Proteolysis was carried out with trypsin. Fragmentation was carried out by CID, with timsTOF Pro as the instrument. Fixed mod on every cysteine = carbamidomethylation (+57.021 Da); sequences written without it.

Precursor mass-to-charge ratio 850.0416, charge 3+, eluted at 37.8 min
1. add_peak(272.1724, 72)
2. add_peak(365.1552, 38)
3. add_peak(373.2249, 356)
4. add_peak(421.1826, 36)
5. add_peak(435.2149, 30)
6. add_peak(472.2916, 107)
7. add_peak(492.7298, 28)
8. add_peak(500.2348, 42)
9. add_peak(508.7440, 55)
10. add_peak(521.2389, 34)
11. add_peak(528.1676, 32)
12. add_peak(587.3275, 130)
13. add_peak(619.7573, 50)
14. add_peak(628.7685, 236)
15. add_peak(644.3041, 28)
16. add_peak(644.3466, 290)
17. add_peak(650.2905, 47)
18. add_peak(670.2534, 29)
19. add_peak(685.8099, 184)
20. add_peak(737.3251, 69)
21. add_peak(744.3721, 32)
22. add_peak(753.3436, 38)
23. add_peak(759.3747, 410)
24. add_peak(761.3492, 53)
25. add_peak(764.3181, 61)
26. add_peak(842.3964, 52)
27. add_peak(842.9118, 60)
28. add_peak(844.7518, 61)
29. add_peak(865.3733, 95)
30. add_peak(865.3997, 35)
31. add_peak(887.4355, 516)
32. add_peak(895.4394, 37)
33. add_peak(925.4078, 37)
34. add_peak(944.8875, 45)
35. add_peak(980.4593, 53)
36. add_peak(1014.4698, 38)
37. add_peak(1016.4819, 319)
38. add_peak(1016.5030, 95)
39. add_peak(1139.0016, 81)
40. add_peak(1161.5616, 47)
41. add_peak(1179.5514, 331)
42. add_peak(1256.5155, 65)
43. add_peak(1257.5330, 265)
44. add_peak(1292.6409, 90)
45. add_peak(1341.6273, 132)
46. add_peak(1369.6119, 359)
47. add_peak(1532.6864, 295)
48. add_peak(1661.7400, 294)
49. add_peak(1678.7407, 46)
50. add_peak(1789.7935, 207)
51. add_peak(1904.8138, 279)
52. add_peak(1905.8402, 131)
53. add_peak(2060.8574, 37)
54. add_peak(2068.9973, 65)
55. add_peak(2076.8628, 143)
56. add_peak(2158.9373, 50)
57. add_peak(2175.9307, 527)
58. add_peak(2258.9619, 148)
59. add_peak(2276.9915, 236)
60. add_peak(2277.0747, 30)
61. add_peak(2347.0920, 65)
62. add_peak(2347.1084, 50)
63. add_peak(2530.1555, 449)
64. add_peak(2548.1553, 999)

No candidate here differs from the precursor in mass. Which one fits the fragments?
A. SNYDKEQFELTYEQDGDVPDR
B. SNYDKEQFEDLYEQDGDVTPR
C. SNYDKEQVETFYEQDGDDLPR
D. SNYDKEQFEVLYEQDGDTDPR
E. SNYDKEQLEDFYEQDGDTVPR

Option B: SNYDKEQFEDLYEQDGDVTPR. Matched b and y ion counts: 2 for A, 15 for B, 3 for C, 4 for D and 12 for E.

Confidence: confident
Annotation: 272.1724 (y2), 365.1552 (b3), 373.2249 (y3), 435.2149 (y8-H2O^2), 472.2916 (y4), 500.2348 (y9-NH3^2), 508.7440 (y9^2), 587.3275 (y5), 619.7573 (b10-H2O^2), 628.7685 (b10^2), 644.3466 (y6), 737.3251 (b6), 759.3747 (y7), 842.3964 (y14^2), 887.4355 (y8), 1016.4819 (y9), 1139.0016 (b19^2), 1179.5514 (y10), 1256.5155 (b10), 1292.6409 (y11), 1369.6119 (b11), 1532.6864 (b12), 1789.7935 (b14), 1904.8138 (b15), 2076.8628 (b17), 2175.9307 (b18), 2258.9619 (b19-H2O), 2276.9915 (b19), 2347.0920 (y19), 2548.1553 (parent)